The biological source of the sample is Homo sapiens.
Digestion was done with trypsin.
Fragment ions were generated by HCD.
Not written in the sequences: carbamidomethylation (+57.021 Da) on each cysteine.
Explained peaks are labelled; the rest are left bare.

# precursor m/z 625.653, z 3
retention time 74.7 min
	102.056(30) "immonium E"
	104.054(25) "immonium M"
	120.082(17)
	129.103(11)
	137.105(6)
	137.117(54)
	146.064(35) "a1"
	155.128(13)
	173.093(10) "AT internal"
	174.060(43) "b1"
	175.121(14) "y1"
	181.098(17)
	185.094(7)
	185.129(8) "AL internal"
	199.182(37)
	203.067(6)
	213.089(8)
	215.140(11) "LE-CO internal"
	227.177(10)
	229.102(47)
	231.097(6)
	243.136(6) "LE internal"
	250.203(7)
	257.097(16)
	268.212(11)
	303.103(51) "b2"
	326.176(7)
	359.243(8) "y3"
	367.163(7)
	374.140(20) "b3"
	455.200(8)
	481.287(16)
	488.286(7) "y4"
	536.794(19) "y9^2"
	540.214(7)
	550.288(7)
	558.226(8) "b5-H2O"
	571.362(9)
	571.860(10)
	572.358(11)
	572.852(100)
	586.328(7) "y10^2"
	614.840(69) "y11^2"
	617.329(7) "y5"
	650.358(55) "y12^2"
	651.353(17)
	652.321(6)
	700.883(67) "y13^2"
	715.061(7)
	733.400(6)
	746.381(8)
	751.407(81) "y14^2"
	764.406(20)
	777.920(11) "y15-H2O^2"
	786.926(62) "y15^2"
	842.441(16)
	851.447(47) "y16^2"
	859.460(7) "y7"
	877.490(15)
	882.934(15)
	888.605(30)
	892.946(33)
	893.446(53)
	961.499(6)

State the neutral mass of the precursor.
Neutral mass: 1873.937 Da; formula: (m/z − 1.00728) × 3.

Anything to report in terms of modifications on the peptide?
Yes, the following: acetylation on the N-terminus.

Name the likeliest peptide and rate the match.
(+42.01)-MEATTAGVGRLEEEALR
How sure: 99%
Competing matches: n/a

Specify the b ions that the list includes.
b1, b2 and b3.

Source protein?
Coiled-coil domain-containing protein 12 (CCDC12, Q8WUD4), residues 1 to 17.

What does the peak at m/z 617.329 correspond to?
You are looking at y5 at m/z 617.329, which corresponds to the last 5 residues (EEALR), charge 1+.

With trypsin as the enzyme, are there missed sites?
Missed sites: 1, after R10.